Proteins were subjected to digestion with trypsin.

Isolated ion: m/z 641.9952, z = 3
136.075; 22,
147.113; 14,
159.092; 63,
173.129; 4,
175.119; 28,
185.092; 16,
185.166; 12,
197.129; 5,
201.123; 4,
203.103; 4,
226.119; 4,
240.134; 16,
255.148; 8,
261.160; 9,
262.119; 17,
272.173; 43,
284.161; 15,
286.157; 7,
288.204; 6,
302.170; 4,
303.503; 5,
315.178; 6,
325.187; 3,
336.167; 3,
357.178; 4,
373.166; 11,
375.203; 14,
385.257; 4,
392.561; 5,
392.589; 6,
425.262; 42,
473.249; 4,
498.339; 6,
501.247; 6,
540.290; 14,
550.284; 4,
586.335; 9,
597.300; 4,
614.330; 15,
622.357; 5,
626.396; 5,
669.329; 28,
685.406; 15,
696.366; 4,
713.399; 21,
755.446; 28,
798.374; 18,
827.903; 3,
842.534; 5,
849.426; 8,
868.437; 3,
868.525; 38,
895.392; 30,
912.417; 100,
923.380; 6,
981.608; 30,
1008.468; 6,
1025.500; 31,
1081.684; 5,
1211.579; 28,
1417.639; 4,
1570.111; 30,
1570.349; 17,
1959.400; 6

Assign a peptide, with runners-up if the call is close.
(-17.03)-QKNFLVWINEEDHIR
How sure: almost certain, 99%
Also possible: -

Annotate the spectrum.
159.092,immonium W
175.119,y1
240.134,b2
261.160,FL internal
262.119,NF internal
286.157,VW internal
288.204,y2
336.167,b3-H2O
357.178,INE internal
375.203,NFL internal
425.262,y3
473.249,a4
501.247,b4
540.290,y4
586.335,a5
597.300,b5-NH3
614.330,b5
669.329,y5
685.406,a6
696.366,b6-NH3
713.399,b6
798.374,y6
895.392,y7-NH3
912.417,y7
1008.468,y8-NH3
1025.500,y8
1211.579,y9
Probable second peptide in the scan: TTVLLEQLIPR (2+, m/z 641.89): b2 203.103, y2 272.173, b3 302.170, y3 385.257, y4 498.339, y5 626.396, y6 755.446, y7 868.525, y8 981.608